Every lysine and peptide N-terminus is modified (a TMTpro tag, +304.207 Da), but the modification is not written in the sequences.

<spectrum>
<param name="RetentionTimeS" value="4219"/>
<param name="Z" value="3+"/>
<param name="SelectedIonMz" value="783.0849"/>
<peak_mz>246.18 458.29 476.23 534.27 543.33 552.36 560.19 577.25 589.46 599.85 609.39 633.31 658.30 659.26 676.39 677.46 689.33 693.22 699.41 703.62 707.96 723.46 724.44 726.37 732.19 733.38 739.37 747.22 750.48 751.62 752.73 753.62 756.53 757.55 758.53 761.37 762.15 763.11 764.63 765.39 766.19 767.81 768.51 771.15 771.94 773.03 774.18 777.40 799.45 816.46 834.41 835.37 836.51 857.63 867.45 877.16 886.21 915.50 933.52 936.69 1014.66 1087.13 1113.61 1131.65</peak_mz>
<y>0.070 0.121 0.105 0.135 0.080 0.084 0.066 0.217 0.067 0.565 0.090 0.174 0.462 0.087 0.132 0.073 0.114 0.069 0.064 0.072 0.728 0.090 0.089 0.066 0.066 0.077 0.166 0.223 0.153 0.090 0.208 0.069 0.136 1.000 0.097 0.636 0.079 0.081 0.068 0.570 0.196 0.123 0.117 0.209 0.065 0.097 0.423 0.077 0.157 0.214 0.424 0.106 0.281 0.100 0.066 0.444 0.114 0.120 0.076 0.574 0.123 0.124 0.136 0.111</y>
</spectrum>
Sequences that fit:
* AANQPESTIVVVGTVTDDAR, 99%
Formula: C93[13C]7H168N26[15N]2O36; Calculated mass: 2346.2352 Da; Error: -1.0 ppm; Bonds covered: 11 of 19; Protein match: Large ribosomal subunit protein eL18 (RpL18, Q9VS34); Taxon: Drosophila melanogaster; Order not shown by the fragments: A1-Q4, P5-E6, S7-I9, G13-T14
Annotated peaks: 246.18 is y2 | 476.23 is y4 | 543.33 is b3-H2O | 560.19 is y5-NH3 | 577.25 is y5 | 658.30 is b10++ | 676.39 is y6 | 677.46 is y6 isotope | 689.33 is b4 | 707.96 is b11++ | 757.55 is b12++ | 768.51 is b5-H2O | 816.46 is y8-H2O | 834.41 is y8 | 835.37 is y8 isotope | 836.51 is b14++ | 877.16 is b15-H2O++ | 886.21 is b15++ | 915.50 is b6 | 933.52 is y9 | 936.69 is b16++ | 1087.13 is b19++ | 1131.65 is y11

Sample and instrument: Sample species: Drosophila melanogaster. Conditions of this sample: material: larval brain; extract: streptavidin pull-down of biotinylated proteins. The digestion used trypsin. The fragmentation method was CID, and the measurements were made on Orbitrap Fusion Lumos. Low-resolution MS/MS; allow 0.5 m/z on fragment masses.